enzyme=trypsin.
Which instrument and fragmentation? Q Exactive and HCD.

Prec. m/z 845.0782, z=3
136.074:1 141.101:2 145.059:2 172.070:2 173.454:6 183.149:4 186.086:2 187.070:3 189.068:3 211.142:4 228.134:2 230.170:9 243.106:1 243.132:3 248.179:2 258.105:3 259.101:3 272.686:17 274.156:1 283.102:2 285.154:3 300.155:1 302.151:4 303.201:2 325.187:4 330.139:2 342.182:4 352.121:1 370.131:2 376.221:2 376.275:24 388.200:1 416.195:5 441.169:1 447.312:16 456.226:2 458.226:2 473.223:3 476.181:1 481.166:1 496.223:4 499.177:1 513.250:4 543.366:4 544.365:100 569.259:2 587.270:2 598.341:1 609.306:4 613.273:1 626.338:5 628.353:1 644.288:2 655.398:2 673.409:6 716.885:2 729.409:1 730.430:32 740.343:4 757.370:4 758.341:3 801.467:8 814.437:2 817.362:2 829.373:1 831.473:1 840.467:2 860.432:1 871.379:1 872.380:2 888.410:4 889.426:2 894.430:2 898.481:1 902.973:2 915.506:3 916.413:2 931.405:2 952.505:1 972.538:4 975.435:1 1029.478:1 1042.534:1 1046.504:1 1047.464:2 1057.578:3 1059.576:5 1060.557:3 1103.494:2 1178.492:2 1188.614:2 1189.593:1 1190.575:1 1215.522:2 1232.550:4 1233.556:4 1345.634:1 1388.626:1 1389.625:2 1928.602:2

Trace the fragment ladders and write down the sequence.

In neutral form, the 3+ precursor at m/z 845.0782 has a mass of 2532.213 Da.

y series, C-terminal end first, starting from the mass of water plus a proton (19.018):
y1 376.275: +357.257 = K(+229.16)
y2 447.312: +71.037 = A
y3 544.365: +97.053 = P
y4 673.409: +129.044 = E
y5 730.430: +57.021 = G
y6 801.467: +71.037 = A
y7 915.506: +114.039 = N
y8 972.538: +57.032 = G
y9 1059.576: +87.038 = S
y10 1188.614: +129.038 = E
Subtracting the last y ion from MH+: 1344.61 = residues left unassigned

b series, reading in from the N-terminus, initial value a proton (1.007):
b2 189.068: +188.061 = perhaps G + M, or S + T (order unknown)
b3 302.151: +113.083 = L/I
b4 416.195: +114.044 = N
b5 513.250: +97.055 = P
b6 626.338: +113.088 = L/I
b7 757.370: +131.032 = M
b8 888.410: +131.040 = M
b9 975.435: +87.025 = S
b? 1103.494: +128.059 = perhaps Q, or A + G (order unknown)
b? 1232.550: +129.056 = E
b? 1345.634: +113.084 = L/I

Combined: (188.061 Da)LNPLMMS(128.059 Da)ELESGNAGEPAK(tmt). These steps give only the mass of each gap. Read L as L or I.

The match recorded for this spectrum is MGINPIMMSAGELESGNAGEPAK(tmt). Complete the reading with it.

188.061: MG, 188.062 by calculation
128.059: AG, 128.059 by calculation
The whole peptide comes to 2532.223 Da, against 2532.213 measured.

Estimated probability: 0.99
Peak assignments: 145.059 [int(SG)], 172.070 [int(GN)], 183.149 [int(PI-CO)], 186.086 [int(NA)], 187.070 [int(GE)], 189.068 [b2], 211.142 [int(PI)], 228.134 [int(IN)], 230.170 [intact tag], 243.106 [int(GNA)], 243.132 [int(EL)], 259.101 [int(SGN)], 272.686 [y3^2], 274.156 [a3], 285.154 [int(GIN)], 300.155 [int(GEL)], 302.151 [b3], 325.187 [int(INP)], 330.139 [int(SGNA)], 342.182 [int(PIM)], 376.275 [y1], 388.200 [a4], 416.195 [b4], 447.312 [y2], 456.226 [int(NPIM)], 473.223 [int(PIMM)], 496.223 [b5-NH3], 513.250 [b5], 544.365 [y3], 598.341 [a6], 609.306 [b6-NH3], 626.338 [b6], 655.398 [y4-H2O], 673.409 [y4], 730.430 [y5], 740.343 [b7-NH3], 757.370 [b7], 801.467 [y6], 871.379 [b8-NH3], 888.410 [b8], 898.481 [y7-NH3], 915.506 [y7], 972.538 [y8], 975.435 [b9], 1042.534 [y9-NH3], 1059.576 [y9], 1103.494 [b11], 1188.614 [y10], 1215.522 [b12-NH3], 1232.550 [b12], 1233.556 [b12+i], 1345.634 [b13]